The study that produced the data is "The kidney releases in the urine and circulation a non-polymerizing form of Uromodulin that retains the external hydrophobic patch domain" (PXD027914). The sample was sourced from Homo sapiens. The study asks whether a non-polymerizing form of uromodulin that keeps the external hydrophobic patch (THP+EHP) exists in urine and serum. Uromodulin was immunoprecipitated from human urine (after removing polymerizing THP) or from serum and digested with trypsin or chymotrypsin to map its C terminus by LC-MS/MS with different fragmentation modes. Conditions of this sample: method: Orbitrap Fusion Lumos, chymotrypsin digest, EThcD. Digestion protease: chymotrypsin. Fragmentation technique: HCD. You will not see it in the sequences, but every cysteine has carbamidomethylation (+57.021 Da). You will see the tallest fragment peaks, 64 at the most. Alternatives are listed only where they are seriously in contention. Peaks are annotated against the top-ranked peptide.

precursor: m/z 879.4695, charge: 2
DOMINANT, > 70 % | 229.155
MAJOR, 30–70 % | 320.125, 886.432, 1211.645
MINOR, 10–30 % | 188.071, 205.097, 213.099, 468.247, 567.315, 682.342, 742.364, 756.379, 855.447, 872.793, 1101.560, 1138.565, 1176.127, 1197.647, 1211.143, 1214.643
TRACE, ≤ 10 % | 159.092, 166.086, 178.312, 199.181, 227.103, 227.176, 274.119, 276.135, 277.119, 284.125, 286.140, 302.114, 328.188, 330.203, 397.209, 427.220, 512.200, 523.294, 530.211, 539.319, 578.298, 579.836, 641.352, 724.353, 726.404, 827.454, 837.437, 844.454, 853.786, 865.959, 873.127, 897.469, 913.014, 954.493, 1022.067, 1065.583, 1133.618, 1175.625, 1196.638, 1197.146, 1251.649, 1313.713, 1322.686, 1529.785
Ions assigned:
229.155: y2
1214.643: b12
1101.560: b11
1313.713: b13
330.203: y3
897.469: b9
1196.638: b12-H2O
954.493: b10
427.220: y4-H2O
328.188: int. LVD
1529.785: b15
Proposed peptides:
  VGPTTLAQEGFLVDTPL (90%)
Modifications: none
Precursor mass error: -0.2 ppm
Explained intensity: 23%
Backbone bonds with an ion: 7 of 16
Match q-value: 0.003
Protein match: Glutathione hydrolase 6 (GGT6, Q6P531)
Residues: 203-219
Species: Homo sapiens
Order not fixed by the main ion series: V1-E9, P16-L17